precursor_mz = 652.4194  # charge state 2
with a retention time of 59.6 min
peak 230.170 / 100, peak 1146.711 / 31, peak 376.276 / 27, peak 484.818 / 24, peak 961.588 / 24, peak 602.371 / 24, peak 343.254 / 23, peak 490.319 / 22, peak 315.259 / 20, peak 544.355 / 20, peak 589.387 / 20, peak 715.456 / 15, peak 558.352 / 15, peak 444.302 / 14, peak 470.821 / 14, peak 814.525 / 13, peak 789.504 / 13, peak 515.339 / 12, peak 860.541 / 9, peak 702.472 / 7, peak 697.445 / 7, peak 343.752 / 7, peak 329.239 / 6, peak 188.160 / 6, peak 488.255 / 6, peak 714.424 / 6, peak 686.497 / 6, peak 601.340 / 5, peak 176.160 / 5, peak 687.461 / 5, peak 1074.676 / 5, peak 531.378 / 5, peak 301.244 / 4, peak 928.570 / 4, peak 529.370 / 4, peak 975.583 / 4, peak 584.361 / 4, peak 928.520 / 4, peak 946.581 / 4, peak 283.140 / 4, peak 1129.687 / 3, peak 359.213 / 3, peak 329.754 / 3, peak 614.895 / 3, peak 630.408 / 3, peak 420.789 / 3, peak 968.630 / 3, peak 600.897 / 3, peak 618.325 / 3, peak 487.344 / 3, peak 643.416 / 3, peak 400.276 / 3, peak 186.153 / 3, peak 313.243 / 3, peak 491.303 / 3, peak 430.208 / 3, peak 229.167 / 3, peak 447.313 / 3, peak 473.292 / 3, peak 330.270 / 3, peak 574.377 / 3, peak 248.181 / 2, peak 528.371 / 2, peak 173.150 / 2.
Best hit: [+229.1629]-ITASIVNK[+229.1629] (99%)
Formula: C53[13C]8H108N12[15N]2O16 | Intensity explained: 61% | Protein's organism: Drosophila melanogaster | Neutral mass: 1302.824 Da | Residues whose order the peaks leave open: none
Peak labels:
230.170: whole tag
315.259: a1
343.254: b1
376.276: y1
444.302: b2
473.292: y2-17
487.344: a3
490.319: y2
515.339: b3
574.377: a4
584.361: b4-18
589.387: y3
602.371: b4
643.416: parent-18^2+
687.461: a5
697.445: b5-18
702.472: y4
715.456: b5
789.504: y5
814.525: b6
860.541: y6
928.570: b7
961.588: y7

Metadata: Taxonomy: Drosophila melanogaster. Sample details: run type: fraction series; strain: w1118; material: thorax (skeletal muscle), male; mixed conditions: age 1 week and 8 weeks; fraction: 8. Proteins were digested with trypsin. How were the spectra acquired? On Orbitrap Fusion, using HCD.